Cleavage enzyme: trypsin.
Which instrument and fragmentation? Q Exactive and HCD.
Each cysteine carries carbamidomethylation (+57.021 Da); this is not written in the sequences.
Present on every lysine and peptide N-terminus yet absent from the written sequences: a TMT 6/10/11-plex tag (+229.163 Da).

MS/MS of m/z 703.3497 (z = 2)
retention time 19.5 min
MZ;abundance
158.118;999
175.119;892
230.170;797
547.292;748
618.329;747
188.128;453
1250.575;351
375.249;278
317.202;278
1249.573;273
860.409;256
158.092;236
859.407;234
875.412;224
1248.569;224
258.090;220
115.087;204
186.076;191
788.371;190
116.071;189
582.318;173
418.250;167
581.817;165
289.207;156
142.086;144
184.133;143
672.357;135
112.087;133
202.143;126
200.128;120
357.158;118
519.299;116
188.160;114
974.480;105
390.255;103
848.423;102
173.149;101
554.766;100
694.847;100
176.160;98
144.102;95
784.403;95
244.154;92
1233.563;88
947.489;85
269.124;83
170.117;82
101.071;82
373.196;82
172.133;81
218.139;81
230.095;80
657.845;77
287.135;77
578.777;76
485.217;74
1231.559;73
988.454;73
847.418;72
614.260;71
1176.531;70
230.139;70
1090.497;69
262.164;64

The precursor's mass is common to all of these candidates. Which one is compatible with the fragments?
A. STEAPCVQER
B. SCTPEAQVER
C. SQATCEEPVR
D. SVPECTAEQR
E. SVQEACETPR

The answer is A. b and y ions with a match: 10 for A, 4 for B, 3 for C, 4 for D and 3 for E.

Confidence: high
Peak assignments:
- 175.12: y1
- 788.37: y6
- 859.41: y7
- 988.45: y8
- 317.20: b1
- 418.25: b2
- 547.29: b3
- 618.33: b4
- 875.41: b6
- 974.48: b7
- 158.09: y1-NH3
- 287.14: y2-NH3
- 289.21: a1
- 390.26: a2
- 519.30: a3
- 847.42: a6
- 357.16: internal PCV
- 485.22: internal PCVQ
- 614.26: internal PCVQE
- 101.07: imm Q
- 112.09: imm R-NH3
- 230.17: whole tag
- 860.41: y7 M+1